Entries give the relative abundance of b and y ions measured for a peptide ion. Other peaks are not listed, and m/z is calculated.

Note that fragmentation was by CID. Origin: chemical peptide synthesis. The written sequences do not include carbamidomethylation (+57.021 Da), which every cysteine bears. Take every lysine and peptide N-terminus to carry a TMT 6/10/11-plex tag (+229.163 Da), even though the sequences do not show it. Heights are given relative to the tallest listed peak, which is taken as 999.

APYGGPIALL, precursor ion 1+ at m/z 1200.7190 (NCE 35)
526.360:20 "y(5)"
561.323:110 "b(3)"
583.381:20 "y(6)"
618.345:140 "b(4)"
640.403:20 "y(7)"
675.366:230 "b(5)"
772.419:40 "b(6)"
885.503:460 "b(7)"
900.519:709 "y(9)"
956.540:989 "b(8)"
1069.624:999 "b(9)"

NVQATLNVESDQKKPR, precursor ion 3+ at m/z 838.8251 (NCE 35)
272.172:30 "y(2)"
344.213:100 "b(1)"
443.282:110 "b(2)"
493.847:40 "y(4)(2+)"
557.877:999 "y(5)(2+)"
571.340:110 "b(3)"
615.390:50 "y(6)(2+)"
629.430:70 "y(3)"
642.377:80 "b(4)"
658.906:360 "y(7)(2+)"
723.427:50 "y(8)(2+)"
743.425:100 "b(5)"
772.962:50 "y(9)(2+)"
829.983:90 "y(10)(2+)"
856.509:60 "b(6)"
886.525:50 "y(11)(2+)"
937.049:130 "y(12)(2+)"
943.523:40 "b(13)(2+)"
970.552:50 "b(7)"
972.568:230 "y(13)(2+)"
986.688:10 "y(4)"
1036.597:290 "y(14)(2+)"
1069.620:50 "b(8)"
1086.131:270 "y(15)(2+)"
1114.746:60 "y(5)"
1122.152:110 "b(14)(2+)"
1170.678:230 "b(15)(2+)"
1198.663:140 "b(9)"
1229.773:20 "y(6)"
1285.695:20 "b(10)"
1316.805:40 "y(7)"
1400.722:350 "b(11)"
1445.848:30 "y(8)"
1528.781:10 "b(12)"
1544.916:10 "y(9)"

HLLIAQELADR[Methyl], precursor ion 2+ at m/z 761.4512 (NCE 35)
304.162:60 "y(2)"
367.229:679 "b(1)"
375.199:50 "y(3)"
389.263:70 "b(5)(2+)"
453.292:110 "b(6)(2+)"
480.313:709 "b(2)"
488.283:240 "y(4)"
517.813:440 "b(7)(2+)"
521.798:10 "y(9)(2+)"
574.355:110 "b(8)(2+)"
578.340:20 "y(10)(2+)"
593.397:999 "b(3)"
609.874:50 "b(9)(2+)"
617.325:120 "y(5)"
667.388:70 "b(10)(2+)"
706.481:999 "b(4)"
745.384:350 "y(6)"
777.518:250 "b(5)"
816.421:719 "y(7)"
905.577:200 "b(6)"
929.505:819 "y(8)"
1034.620:330 "b(7)"
1042.589:789 "y(9)"
1147.704:150 "b(8)"
1155.673:709 "y(10)"
1218.741:70 "b(9)"
1333.768:609 "b(10)"